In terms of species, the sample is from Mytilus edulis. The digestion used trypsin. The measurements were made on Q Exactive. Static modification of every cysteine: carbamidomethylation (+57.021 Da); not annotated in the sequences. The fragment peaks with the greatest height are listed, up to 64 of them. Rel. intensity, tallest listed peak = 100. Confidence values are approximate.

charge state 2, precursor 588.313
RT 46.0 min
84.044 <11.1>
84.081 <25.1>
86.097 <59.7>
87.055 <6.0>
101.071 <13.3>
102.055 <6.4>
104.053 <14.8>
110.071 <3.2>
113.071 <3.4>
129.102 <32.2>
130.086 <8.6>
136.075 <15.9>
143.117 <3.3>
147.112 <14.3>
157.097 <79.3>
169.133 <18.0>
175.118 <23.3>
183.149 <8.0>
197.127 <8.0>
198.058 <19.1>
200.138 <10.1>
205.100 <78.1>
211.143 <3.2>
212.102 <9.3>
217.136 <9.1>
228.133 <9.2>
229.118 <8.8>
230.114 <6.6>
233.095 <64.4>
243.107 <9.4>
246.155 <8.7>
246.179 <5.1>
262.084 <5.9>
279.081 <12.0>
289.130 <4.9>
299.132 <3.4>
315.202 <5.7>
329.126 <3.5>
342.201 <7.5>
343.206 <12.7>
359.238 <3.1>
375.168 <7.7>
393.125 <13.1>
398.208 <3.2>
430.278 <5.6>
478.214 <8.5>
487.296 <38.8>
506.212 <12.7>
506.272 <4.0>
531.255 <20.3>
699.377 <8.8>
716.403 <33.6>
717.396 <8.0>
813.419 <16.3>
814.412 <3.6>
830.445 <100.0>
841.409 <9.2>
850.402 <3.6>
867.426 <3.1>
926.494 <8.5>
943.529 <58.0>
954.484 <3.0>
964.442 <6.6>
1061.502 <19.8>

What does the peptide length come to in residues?
Residues: 11.

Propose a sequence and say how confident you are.
  TMINQTGAIAR | firm, 99%

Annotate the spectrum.
84.044 = Imm-Q-NH3, 86.097 = Imm-L/I, 87.055 = Imm-N, 101.071 = Imm-Q, 104.053 = Imm-M, 175.118 = y1, 200.138 = internal-IN-CO, 205.100 = a2, 212.102 = internal-QT-H2O, 228.133 = internal-IN, 230.114 = internal-QT, 233.095 = b2, 243.107 = internal-NQ, 246.155 = y2, 359.238 = y3, 430.278 = y4, 487.296 = y5, 699.377 = y7-NH3, 716.403 = y7, 813.419 = y8-NH3, 830.445 = y8, 926.494 = y9-NH3, 943.529 = y9
Apparently also in the isolation window: M[Oxidation]MNIPVPNSQEACKK [z=3] - 147.112 = y1, 279.081 = b2, 393.125 = b3, 506.212 = b4, 506.272 = y4, 850.402 = y7, 964.442 = y8, 1061.502 = y9